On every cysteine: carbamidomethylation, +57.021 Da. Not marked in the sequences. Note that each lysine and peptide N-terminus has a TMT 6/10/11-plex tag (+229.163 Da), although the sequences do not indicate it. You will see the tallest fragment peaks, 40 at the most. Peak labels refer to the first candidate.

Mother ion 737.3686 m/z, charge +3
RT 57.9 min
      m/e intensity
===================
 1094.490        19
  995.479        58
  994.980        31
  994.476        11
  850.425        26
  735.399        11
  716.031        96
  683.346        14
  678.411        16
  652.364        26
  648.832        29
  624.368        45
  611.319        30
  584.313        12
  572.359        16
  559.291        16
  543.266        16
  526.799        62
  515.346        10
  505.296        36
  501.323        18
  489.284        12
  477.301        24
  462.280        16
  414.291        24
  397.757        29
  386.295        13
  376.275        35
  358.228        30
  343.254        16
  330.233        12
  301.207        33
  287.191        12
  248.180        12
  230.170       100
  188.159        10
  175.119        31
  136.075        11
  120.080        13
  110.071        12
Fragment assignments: imm(F) at 120.080 | imm(Y) at 136.075 | y1 at 175.119 | whole tag at 230.170 | b1 at 287.191 | a2 at 330.233 | b2 at 358.228 | y4 2+ at 397.757 | y5 2+ at 462.280 | a3 at 477.301 | b3 at 505.296 | y2-NH3 at 515.346 | y6 2+ at 526.799 | y7 2+ at 584.313 | a4 at 624.368 | y8 2+ at 648.832 | b4 at 652.364 | y3-NH3 at 678.411 | parent-CH4SO 3+ at 716.031 | b5-CH4SO at 735.399 | b6-CH4SO at 850.425 | b8-CH4SO at 1094.490
Top candidate: GAFFM(ox)DEDEEVYKR - 99%
PTMs: oxidation on M5
Formula: C93[13C]8H150N20[15N]2O31S
Theoretical neutral mass: 2209.0767 Da
Mass error: +3.3 ppm
Intensity explained: 64%
Bonds covered: 10 of 13
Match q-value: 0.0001
Residues the ladder does not order: M5-D6, V11-K13

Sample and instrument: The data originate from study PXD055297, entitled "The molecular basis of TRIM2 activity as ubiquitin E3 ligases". The study covers Homo sapiens and Mus musculus. Sample details: method: TMT isobaric labelling, high pH reversed-phase fractionation, nanoLC-MS/MS DDA; fraction: fraction 11. Digest: trypsin. Fragmented by HCD.